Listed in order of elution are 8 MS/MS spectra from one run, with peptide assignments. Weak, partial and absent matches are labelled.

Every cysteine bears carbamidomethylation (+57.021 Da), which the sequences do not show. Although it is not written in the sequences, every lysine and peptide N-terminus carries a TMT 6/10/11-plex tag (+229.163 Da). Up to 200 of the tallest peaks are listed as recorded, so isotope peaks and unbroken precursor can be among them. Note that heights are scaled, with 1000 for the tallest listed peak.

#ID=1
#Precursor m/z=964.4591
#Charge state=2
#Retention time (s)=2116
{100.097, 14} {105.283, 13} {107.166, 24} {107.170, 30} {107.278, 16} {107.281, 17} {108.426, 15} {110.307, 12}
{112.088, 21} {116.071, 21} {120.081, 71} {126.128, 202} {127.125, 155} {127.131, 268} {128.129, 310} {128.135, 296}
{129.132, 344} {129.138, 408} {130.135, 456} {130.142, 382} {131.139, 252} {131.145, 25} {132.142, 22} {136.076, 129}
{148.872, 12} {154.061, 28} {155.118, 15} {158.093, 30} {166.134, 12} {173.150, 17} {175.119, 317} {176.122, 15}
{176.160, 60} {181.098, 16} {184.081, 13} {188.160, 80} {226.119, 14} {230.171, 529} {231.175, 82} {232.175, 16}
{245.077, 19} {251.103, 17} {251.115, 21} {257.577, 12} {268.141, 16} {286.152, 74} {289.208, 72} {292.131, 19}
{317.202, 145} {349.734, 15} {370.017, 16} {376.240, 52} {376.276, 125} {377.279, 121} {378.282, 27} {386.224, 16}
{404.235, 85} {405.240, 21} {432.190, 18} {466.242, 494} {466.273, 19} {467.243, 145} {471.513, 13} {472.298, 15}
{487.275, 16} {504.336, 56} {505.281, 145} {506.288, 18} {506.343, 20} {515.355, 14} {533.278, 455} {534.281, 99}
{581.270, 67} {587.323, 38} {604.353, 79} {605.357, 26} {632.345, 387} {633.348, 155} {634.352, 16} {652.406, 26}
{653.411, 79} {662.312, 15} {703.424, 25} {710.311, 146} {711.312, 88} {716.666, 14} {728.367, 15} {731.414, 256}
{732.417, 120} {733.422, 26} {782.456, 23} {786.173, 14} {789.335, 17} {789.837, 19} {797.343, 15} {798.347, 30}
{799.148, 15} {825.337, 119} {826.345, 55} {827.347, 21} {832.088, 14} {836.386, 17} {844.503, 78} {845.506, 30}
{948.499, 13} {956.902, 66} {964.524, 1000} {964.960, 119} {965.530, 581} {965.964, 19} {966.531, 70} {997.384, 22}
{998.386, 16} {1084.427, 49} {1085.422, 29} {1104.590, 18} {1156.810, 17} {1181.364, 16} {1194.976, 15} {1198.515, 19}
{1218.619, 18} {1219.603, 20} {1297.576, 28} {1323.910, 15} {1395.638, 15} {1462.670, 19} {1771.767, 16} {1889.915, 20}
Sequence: SSEVVLSGDDEDYQR, firm
PTMs: only the fixed ones; Calculated mass: 1926.9010 Da; Mass error: +1.4 ppm
Assignments:
  175.119 y1
  466.242 y3
  581.270 y4
  710.311 y5
  825.337 y6
  997.384 y8
  1084.427 y9
  1395.638 y12
  317.202 b1
  404.235 b2
  533.278 b3
  632.345 b4
  731.414 b5
  844.503 b6
  1218.619 b10
  1462.670 b12
  158.093 y1-NH3
  286.152 y2-NH3
  386.224 b2-H2O
  289.208 a1
  376.240 a2
  505.281 a3
  604.353 a4
  703.424 a5
  245.077 internal-DE
  292.131 internal-YQ
  112.088 immonium R-NH3
  136.076 immonium Y
  230.171 intact tag
  126.128 reporter ion
  127.125 reporter ion
  127.131 reporter ion
  128.129 reporter ion
  128.135 reporter ion
  129.132 reporter ion
  129.138 reporter ion
  130.135 reporter ion
  130.142 reporter ion
  131.139 reporter ion
  131.145 reporter ion
  132.142 reporter ion iso1
  176.122 y1 iso1
  231.175 intact tag iso1
  232.175 intact tag iso2
  405.240 b2 iso1
  467.243 y3 iso1
  506.288 a3 iso1
  534.281 b3 iso1
  605.357 a4 iso1
  633.348 b4 iso1
  634.352 b4 iso2
  711.312 y5 iso1
  732.417 b5 iso1
  733.422 b5 iso2
  826.345 y6 iso1
  827.347 y6 iso2
  845.506 b6 iso1
  998.386 y8 iso1
  1085.422 y9 iso1

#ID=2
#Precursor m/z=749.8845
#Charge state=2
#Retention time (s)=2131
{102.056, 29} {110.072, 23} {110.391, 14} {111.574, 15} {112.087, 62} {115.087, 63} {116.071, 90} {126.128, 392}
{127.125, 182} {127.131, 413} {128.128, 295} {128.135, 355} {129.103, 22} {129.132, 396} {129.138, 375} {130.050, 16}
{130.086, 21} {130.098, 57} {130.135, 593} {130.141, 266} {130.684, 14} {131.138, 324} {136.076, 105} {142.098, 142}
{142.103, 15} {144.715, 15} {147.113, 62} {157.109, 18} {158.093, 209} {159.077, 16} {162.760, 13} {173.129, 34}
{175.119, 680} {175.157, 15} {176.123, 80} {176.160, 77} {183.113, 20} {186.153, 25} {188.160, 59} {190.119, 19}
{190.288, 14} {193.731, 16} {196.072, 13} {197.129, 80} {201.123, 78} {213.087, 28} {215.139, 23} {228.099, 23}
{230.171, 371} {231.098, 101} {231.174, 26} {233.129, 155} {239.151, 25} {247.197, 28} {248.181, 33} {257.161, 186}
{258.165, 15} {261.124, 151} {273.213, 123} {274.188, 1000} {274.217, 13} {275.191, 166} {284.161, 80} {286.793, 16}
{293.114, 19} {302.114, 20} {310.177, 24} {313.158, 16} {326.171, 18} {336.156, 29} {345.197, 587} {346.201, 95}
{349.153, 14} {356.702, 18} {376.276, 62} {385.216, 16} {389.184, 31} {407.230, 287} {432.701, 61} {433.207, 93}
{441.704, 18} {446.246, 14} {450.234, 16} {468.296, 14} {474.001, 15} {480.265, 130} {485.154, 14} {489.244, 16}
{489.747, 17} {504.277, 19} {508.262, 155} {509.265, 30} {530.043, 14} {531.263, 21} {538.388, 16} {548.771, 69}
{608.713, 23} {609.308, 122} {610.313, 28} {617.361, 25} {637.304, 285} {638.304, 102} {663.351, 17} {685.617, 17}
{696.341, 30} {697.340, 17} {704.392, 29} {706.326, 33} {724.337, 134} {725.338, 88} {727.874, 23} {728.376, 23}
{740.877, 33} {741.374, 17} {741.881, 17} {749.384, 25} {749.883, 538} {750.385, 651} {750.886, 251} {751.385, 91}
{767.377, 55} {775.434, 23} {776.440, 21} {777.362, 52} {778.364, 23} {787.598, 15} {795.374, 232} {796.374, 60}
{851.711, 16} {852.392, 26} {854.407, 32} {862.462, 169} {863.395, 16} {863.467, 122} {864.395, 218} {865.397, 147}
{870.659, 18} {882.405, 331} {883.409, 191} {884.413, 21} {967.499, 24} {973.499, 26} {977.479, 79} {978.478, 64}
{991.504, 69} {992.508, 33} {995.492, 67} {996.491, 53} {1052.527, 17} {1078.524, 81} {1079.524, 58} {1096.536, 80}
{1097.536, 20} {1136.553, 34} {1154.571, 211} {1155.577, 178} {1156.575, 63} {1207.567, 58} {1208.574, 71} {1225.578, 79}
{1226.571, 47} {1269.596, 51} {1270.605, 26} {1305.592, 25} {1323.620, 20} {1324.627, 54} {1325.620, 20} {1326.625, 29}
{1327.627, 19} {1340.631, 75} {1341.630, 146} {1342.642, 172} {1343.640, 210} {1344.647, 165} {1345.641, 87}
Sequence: DYESASLTEVR, firm
PTMs: only the fixed ones; Calculated mass: 1497.7514 Da; Mass error: +2.0 ppm
Assignments:
  175.119 y1
  274.188 y2
  504.277 y4
  617.361 y5
  704.392 y6
  775.434 y7
  862.462 y8
  991.504 y9
  1154.571 y10
  345.197 b1
  508.262 b2
  637.304 b3
  724.337 b4
  795.374 b5
  882.405 b6
  995.492 b7
  1096.536 b8
  1225.578 b9
  157.109 y1-H2O
  158.093 y1-NH3
  257.161 y2-NH3
  385.216 y3-H2O
  973.499 y9-H2O
  1136.553 y10-H2O
  706.326 b4-H2O
  777.362 b5-H2O
  864.395 b6-H2O
  977.479 b7-H2O
  1078.524 b8-H2O
  1207.567 b9-H2O
  480.265 a2
  609.308 a3
  696.341 a4
  767.377 a5
  854.407 a6
  967.499 a7
  740.877 parent-H2O^2+
  749.883 parent^2+
  159.077 internal-SA
  173.129 internal-SL-CO
  183.113 internal-SL-H2O
  197.129 internal-LT-H2O
  201.123 internal-SL
  213.087 internal-TE-H2O
  215.139 internal-LT
  231.098 internal-TE
  293.114 internal-YE
  102.056 immonium E
  112.087 immonium R-NH3
  136.076 immonium Y
  230.171 intact tag
  126.128 reporter ion
  127.125 reporter ion
  127.131 reporter ion
  128.128 reporter ion
  128.135 reporter ion
  129.132 reporter ion
  129.138 reporter ion
  130.135 reporter ion
  130.141 reporter ion
  131.138 reporter ion
  176.123 y1 iso1
  231.174 intact tag iso1
  258.165 y2-NH3 iso1
  275.191 y2 iso1
  346.201 b1 iso1
  509.265 b2 iso1
  610.313 a3 iso1
  638.304 b3 iso1
  697.340 a4 iso1
  725.338 b4 iso1
  741.374 parent-H2O^2+ iso1
  741.881 parent-H2O^2+ iso2
  750.385 parent^2+ iso1
  750.886 parent^2+ iso2
  751.385 parent^2+ iso3
  776.440 y7 iso1
  778.364 b5-H2O iso1
  796.374 b5 iso1
  863.467 y8 iso1
  865.397 b6-H2O iso1
  883.409 b6 iso1
  884.413 b6 iso2
  978.478 b7-H2O iso1
  992.508 y9 iso1
  996.491 b7 iso1
  1079.524 b8-H2O iso1
  1097.536 b8 iso1
  1155.577 y10 iso1
  1156.575 y10 iso2
  1208.574 b9-H2O iso1
  1226.571 b9 iso1

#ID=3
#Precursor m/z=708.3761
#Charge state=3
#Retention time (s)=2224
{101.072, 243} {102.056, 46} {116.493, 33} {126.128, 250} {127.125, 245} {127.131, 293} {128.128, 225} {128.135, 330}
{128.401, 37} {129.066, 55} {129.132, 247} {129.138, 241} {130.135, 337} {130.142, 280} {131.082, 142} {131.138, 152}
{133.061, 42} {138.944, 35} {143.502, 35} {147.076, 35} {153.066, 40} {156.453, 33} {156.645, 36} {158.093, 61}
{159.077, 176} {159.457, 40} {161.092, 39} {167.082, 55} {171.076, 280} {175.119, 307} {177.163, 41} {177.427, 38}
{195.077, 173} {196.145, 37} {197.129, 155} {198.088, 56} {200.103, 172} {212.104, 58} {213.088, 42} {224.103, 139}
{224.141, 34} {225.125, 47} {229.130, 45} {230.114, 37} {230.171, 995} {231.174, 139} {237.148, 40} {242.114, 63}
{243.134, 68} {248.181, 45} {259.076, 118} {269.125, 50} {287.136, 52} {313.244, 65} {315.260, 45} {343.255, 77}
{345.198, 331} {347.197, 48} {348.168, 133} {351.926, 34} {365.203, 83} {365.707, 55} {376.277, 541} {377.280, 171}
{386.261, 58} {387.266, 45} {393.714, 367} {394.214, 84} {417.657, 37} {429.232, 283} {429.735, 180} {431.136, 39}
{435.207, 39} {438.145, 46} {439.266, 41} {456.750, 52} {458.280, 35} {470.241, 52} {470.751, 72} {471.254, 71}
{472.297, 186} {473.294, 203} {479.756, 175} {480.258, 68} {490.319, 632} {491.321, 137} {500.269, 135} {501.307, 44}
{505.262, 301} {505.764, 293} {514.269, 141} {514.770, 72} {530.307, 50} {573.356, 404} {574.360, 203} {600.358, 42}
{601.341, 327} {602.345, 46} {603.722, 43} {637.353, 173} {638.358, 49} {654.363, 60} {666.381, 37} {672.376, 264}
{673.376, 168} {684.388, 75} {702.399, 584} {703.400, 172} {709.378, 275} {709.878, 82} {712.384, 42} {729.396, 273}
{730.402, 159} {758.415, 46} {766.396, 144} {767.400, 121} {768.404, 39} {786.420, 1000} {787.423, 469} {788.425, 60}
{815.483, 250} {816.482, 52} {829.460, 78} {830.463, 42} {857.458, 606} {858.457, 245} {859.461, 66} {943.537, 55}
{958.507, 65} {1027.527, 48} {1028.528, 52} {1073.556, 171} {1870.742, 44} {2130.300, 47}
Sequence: LEEAGGATSAQIEM[Oxidation]NK, firm
PTMs: oxidation on M14; Calculated mass: 2122.0982 Da; Mass error: +3.9 ppm
Assignments:
  376.277 y1
  490.319 y2
  637.353 y3
  766.396 y4
  343.255 b1
  472.297 b2
  601.341 b3
  672.376 b4
  729.396 b5
  786.420 b6
  857.458 b7
  958.507 b8
  473.294 y2-NH3
  237.148 y2-NH3^2+
  573.356 y3-CH4SO
  702.399 y4-CH4SO
  815.483 y5-CH4SO
  943.537 y6-CH4SO
  654.363 b4-H2O
  1027.527 b9-H2O
  315.260 a1
  829.460 a7
  212.104 internal-GAT-H2O
  230.114 internal-GAT
  269.125 internal-SAQ-H2O
  287.136 internal-SAQ
  101.072 immonium Q
  102.056 immonium E
  230.171 intact tag
  126.128 reporter ion
  127.125 reporter ion
  127.131 reporter ion
  128.128 reporter ion
  128.135 reporter ion
  129.132 reporter ion
  129.138 reporter ion
  130.135 reporter ion
  130.142 reporter ion
  131.138 reporter ion
  231.174 intact tag iso1
  377.280 y1 iso1
  491.321 y2 iso1
  574.360 y3-CH4SO iso1
  602.345 b3 iso1
  638.358 y3 iso1
  673.376 b4 iso1
  703.400 y4-CH4SO iso1
  730.402 b5 iso1
  767.400 y4 iso1
  768.404 y4 iso2
  787.423 b6 iso1
  788.425 b6 iso2
  816.482 y5-CH4SO iso1
  830.463 a7 iso1
  858.457 b7 iso1
  859.461 b7 iso2
  1028.528 b9-H2O iso1

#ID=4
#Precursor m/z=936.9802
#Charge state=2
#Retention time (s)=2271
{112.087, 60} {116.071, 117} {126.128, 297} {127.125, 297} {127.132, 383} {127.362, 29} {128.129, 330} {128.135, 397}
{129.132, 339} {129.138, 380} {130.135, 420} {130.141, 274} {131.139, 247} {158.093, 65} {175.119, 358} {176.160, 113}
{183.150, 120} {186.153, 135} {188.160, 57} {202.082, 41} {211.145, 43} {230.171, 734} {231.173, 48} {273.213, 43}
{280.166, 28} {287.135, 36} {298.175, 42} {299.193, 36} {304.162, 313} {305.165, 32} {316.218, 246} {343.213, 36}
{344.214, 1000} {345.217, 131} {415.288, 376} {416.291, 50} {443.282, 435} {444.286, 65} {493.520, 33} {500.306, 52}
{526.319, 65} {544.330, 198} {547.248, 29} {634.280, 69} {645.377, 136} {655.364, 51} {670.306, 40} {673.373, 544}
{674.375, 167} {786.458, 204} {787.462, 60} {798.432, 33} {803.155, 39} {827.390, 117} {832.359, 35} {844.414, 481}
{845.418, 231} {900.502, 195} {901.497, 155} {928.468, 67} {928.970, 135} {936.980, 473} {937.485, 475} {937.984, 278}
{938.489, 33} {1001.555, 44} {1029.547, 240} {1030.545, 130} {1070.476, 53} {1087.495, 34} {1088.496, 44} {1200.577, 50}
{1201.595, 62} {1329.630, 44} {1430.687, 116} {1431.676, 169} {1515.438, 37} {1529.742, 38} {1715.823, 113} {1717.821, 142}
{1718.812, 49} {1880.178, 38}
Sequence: NVTELNEPLSNEER, firm
PTMs: only the fixed ones; Calculated mass: 1871.9428 Da; Mass error: +1.6 ppm
Assignments:
  175.119 y1
  304.162 y2
  547.248 y4
  634.280 y5
  844.414 y7
  1087.495 y9
  1200.577 y10
  1329.630 y11
  1430.687 y12
  1529.742 y13
  344.214 b1
  443.282 b2
  544.330 b3
  673.373 b4
  786.458 b5
  900.502 b6
  1029.547 b7
  158.093 y1-NH3
  287.135 y2-NH3
  827.390 y7-NH3
  1070.476 y9-NH3
  526.319 b3-H2O
  655.364 b4-H2O
  316.218 a1
  415.288 a2
  645.377 a4
  928.468 parent-NH3^2+
  936.980 parent^2+
  183.150 internal-PL-CO
  202.082 internal-SN
  211.145 internal-PL
  280.166 internal-PLS-H2O
  298.175 internal-PLS
  670.306 internal-PLSNEE
  112.087 immonium R-NH3
  230.171 intact tag
  126.128 reporter ion
  127.125 reporter ion
  127.132 reporter ion
  128.129 reporter ion
  128.135 reporter ion
  129.132 reporter ion
  129.138 reporter ion
  130.135 reporter ion
  130.141 reporter ion
  131.139 reporter ion
  231.173 intact tag iso1
  305.165 y2 iso1
  345.217 b1 iso1
  416.291 a2 iso1
  444.286 b2 iso1
  674.375 b4 iso1
  787.462 b5 iso1
  845.418 y7 iso1
  901.497 b6 iso1
  928.970 parent-NH3^2+ iso1
  937.485 parent^2+ iso1
  937.984 parent^2+ iso2
  938.489 parent^2+ iso3
  1030.545 b7 iso1
  1088.496 y9 iso1

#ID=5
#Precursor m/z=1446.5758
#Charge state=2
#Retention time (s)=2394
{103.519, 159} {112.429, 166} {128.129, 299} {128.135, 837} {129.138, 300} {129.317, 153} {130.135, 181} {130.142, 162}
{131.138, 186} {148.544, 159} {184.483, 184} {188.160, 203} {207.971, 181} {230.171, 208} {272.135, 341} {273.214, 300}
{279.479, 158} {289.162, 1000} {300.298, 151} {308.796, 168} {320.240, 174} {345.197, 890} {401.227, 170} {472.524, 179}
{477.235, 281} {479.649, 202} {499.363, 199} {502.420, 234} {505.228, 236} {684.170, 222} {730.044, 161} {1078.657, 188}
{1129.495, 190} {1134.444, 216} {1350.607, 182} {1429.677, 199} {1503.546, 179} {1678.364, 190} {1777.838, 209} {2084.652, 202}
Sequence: DCPQECDCPPNFPTAM[Oxidation]YCDNR, tentative
Assignments:
  289.162 y2
  345.197 b1
  505.228 b2
  1134.444 b7
  272.135 y2-NH3
  477.235 a2
  230.171 intact tag
  128.129 reporter ion
  128.135 reporter ion
  129.138 reporter ion
  130.135 reporter ion
  130.142 reporter ion
  131.138 reporter ion

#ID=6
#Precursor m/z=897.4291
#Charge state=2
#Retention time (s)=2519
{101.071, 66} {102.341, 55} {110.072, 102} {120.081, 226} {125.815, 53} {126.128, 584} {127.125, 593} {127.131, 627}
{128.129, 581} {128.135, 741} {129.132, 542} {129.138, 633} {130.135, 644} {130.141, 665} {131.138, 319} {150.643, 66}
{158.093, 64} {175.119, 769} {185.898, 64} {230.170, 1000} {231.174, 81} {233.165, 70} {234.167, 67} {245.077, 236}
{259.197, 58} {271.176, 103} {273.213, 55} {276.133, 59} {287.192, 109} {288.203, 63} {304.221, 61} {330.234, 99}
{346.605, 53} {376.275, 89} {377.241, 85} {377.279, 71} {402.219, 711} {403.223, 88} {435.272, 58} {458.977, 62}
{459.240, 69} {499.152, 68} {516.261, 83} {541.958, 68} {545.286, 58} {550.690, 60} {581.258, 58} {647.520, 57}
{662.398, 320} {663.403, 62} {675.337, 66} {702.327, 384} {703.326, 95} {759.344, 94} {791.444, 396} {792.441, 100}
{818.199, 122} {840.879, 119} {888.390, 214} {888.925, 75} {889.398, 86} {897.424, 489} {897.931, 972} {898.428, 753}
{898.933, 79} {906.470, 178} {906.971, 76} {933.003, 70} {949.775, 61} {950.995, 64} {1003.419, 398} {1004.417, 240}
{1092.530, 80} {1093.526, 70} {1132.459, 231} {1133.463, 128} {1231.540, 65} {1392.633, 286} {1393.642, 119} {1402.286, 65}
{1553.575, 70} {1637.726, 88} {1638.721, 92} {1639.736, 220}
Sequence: GDGGGEGEDEVQFLR, firm
PTMs: only the fixed ones; Calculated mass: 1792.8431 Da; Mass error: +0.3 ppm
Assignments:
  175.119 y1
  288.203 y2
  435.272 y3
  662.398 y5
  791.444 y6
  906.470 y7
  1092.530 y9
  1392.633 y13
  287.192 b1
  402.219 b2
  459.240 b3
  516.261 b4
  702.327 b6
  759.344 b7
  888.390 b8
  1003.419 b9
  1132.459 b10
  158.093 y1-NH3
  271.176 y2-NH3
  259.197 a1
  897.424 parent^2+
  245.077 internal-ED
  276.133 internal-QF
  101.071 immonium Q
  120.081 immonium F
  230.170 intact tag
  126.128 reporter ion
  127.125 reporter ion
  127.131 reporter ion
  128.129 reporter ion
  128.135 reporter ion
  129.132 reporter ion
  129.138 reporter ion
  130.135 reporter ion
  130.141 reporter ion
  131.138 reporter ion
  231.174 intact tag iso1
  403.223 b2 iso1
  663.403 y5 iso1
  703.326 b6 iso1
  792.441 y6 iso1
  889.398 b8 iso1
  897.931 parent^2+ iso1
  898.428 parent^2+ iso2
  898.933 parent^2+ iso3
  1004.417 b9 iso1
  1093.526 y9 iso1
  1133.463 b10 iso1
  1393.642 y13 iso1

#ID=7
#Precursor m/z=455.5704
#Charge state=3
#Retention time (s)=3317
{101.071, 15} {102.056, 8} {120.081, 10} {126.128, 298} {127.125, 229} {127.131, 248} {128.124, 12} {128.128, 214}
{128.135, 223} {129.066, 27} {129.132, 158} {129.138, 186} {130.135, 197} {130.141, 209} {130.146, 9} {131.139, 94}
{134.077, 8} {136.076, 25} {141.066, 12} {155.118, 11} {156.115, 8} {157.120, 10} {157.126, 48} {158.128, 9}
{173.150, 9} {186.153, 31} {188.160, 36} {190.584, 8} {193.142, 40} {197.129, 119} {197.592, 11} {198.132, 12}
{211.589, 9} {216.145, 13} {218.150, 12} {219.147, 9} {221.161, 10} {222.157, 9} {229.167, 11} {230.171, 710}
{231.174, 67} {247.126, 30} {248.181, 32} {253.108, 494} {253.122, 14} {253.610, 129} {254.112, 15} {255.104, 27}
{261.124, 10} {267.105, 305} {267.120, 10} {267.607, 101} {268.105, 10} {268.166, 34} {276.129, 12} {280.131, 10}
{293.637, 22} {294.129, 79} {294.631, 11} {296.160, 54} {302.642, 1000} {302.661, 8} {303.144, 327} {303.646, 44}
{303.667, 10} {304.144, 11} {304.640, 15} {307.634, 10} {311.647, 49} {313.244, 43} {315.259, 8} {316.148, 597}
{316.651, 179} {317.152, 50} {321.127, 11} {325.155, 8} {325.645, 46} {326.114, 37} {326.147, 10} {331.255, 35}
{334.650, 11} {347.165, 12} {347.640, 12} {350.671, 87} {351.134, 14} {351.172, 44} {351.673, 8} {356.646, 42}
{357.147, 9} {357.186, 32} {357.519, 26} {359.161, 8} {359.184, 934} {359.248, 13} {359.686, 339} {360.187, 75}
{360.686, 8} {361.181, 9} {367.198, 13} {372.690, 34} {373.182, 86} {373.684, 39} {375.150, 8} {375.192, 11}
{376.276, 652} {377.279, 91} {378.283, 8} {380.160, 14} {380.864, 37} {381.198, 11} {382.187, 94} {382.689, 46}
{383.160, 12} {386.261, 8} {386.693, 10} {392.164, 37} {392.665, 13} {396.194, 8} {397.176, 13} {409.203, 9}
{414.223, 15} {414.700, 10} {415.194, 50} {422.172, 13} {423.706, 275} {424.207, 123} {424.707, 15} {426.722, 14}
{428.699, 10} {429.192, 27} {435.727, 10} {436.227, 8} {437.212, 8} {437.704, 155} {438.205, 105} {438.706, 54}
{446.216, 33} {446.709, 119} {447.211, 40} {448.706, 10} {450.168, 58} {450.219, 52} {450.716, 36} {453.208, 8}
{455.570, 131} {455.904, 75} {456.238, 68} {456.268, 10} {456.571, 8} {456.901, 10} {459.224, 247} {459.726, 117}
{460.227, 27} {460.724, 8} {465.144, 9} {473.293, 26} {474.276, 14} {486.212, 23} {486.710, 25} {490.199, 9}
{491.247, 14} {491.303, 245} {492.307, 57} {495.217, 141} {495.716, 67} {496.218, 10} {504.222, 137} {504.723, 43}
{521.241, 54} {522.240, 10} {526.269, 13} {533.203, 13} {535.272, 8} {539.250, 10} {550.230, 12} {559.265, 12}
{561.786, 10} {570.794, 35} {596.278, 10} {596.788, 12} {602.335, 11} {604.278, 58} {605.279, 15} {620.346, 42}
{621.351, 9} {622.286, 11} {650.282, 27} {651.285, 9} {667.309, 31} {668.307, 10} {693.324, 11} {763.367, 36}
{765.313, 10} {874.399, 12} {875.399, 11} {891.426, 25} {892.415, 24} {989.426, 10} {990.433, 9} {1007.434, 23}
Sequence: EEQEEDK, fair
Assignments:
  376.276 y1
  491.303 y2
  620.346 y3
  874.399 b5
  989.426 b6
  359.248 y1-NH3
  473.293 y2-H2O
  474.276 y2-NH3
  602.335 y3-H2O
  455.570 parent^3+
  101.071 immonium Q
  102.056 immonium E
  230.171 intact tag
  126.128 reporter ion
  127.125 reporter ion
  127.131 reporter ion
  128.124 reporter ion
  128.128 reporter ion
  128.135 reporter ion
  129.132 reporter ion
  129.138 reporter ion
  130.135 reporter ion
  130.141 reporter ion
  130.146 reporter ion
  131.139 reporter ion
  231.174 intact tag iso1
  377.279 y1 iso1
  378.283 y1 iso2
  455.904 parent^3+ iso1
  456.238 parent^3+ iso2
  456.571 parent^3+ iso3
  492.307 y2 iso1
  621.351 y3 iso1
  875.399 b5 iso1
  990.433 b6 iso1

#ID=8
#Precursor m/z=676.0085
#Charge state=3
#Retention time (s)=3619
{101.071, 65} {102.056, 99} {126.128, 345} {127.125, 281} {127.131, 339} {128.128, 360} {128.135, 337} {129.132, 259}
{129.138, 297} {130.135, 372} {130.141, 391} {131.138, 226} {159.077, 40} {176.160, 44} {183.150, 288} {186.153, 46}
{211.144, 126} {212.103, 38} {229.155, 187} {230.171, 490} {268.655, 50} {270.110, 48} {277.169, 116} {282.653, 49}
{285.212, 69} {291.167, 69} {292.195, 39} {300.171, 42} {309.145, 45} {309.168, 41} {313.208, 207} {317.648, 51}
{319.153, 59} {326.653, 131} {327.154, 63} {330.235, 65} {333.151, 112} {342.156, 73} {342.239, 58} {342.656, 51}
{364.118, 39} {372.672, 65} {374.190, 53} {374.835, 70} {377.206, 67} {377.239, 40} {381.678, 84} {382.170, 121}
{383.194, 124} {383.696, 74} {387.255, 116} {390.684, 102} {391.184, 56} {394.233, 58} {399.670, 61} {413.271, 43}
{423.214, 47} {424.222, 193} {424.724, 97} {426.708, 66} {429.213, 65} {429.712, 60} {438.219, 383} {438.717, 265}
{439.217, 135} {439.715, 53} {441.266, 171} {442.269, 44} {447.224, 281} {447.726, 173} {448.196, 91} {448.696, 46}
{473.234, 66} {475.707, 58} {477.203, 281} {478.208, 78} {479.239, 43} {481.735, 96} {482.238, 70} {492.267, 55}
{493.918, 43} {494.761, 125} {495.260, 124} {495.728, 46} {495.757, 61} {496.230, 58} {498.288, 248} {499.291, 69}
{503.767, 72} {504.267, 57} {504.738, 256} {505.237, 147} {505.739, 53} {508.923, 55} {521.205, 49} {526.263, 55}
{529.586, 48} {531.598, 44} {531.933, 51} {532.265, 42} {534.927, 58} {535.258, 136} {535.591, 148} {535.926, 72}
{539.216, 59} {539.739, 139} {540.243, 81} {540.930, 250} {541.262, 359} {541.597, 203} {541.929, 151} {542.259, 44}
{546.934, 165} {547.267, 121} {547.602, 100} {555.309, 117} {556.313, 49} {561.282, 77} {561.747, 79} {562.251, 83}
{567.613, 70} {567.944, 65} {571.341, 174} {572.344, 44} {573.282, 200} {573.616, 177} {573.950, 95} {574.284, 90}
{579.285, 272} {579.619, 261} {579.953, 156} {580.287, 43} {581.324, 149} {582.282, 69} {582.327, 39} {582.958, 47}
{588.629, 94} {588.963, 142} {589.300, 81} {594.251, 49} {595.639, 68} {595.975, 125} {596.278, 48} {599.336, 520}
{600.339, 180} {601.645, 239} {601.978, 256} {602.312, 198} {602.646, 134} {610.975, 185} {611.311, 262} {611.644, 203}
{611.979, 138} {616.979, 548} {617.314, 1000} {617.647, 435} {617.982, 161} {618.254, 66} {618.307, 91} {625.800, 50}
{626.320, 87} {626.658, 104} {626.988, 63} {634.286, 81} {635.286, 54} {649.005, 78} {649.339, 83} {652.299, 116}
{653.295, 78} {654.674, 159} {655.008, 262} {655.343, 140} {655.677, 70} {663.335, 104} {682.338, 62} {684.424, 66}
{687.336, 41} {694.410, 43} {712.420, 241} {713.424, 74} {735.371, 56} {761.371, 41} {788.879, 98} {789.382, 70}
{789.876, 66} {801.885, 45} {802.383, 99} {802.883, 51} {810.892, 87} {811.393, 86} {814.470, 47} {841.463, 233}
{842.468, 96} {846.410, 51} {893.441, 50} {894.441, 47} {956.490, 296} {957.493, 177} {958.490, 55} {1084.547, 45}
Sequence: none found

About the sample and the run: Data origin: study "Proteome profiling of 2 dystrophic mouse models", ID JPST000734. The sample originates from Mus musculus. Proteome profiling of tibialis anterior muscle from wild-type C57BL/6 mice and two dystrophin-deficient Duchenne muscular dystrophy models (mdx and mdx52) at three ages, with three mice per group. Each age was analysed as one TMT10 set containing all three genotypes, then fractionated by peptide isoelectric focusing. Sample conditions: strain: C57BL/6 background; material: tibialis anterior muscle; health: mixed: healthy and Duchenne muscular dystrophy models; time: 80 weeks of age; multiplexed genotypes: wild type, mdx, mdx52 (3 mice each); fraction: IEF fraction 02. Digestion enzyme: trypsin. Recorded with HCD fragmentation (instrument: Q Exactive).